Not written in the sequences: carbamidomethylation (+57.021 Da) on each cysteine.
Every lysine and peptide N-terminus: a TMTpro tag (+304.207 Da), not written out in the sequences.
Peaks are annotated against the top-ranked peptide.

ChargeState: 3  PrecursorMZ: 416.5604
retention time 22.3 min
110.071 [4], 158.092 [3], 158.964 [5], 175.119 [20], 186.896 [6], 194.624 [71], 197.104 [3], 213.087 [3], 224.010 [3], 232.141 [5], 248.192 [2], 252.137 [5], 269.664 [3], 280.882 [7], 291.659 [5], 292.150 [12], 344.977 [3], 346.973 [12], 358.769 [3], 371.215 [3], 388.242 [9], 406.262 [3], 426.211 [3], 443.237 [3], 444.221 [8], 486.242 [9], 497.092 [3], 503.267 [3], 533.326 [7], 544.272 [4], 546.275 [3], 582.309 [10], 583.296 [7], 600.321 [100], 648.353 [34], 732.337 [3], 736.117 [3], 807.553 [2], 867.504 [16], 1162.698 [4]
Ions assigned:
175.119: y1+ +R
388.242: y3+ +GR
194.624: y3++
503.267: y4+ +D
252.137: y4++
600.321: y5+ +P
533.326: b2+ +EV
648.353: b3+ +D
158.092: y1-NH3+
371.215: y3-NH3+
486.242: y4-NH3+
582.309: y5-H2O+
583.296: y5-NH3+
291.659: y5-H2O++
292.150: y5-NH3++
406.262: a1+
213.087: int. DP
426.211: int. PDGR
Best hit: EVDPDGRR
P(correct): 99%
Elemental formula: C45[13C]7H87N15[15N]2O18
Monoisotopic mass: 1246.6591 Da
Precursor mass error: +0.3 ppm
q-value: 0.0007
Protein match: Dynamin-1-like protein (Dnm1l, O35303)

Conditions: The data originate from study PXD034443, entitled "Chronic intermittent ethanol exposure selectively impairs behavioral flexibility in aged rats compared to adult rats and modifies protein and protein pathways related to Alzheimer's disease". Derived from Rattus norvegicus. Recorded for this sample: material: hippocampus; time: aged (70 weeks old at start); tmt mix: ethanol gavage and water gavage rats; fraction: 6. The protease used was trypsin. Mass spectrometer: Q Exactive HF.